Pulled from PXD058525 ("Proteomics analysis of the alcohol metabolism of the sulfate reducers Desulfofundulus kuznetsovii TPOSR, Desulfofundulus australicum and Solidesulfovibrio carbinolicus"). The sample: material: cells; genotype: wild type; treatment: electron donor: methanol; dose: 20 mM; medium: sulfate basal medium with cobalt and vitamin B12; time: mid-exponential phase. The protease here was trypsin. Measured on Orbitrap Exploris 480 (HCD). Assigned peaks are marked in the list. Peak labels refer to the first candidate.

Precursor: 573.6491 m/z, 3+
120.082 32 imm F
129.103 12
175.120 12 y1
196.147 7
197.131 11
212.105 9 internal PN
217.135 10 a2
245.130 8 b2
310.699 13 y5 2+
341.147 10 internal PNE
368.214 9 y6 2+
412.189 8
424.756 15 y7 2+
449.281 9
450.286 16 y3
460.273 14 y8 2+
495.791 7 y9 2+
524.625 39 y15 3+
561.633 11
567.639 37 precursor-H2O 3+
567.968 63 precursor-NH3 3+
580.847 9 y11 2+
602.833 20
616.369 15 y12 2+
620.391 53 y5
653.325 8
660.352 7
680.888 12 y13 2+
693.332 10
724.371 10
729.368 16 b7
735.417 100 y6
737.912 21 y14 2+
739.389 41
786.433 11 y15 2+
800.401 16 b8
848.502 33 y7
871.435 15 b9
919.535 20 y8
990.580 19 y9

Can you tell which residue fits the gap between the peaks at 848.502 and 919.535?
The observed gap, 71.033, agrees with the residue mass of alanine (A), 71.037.

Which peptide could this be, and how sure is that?
FPNEAGLAAIDGLFKR - 0.99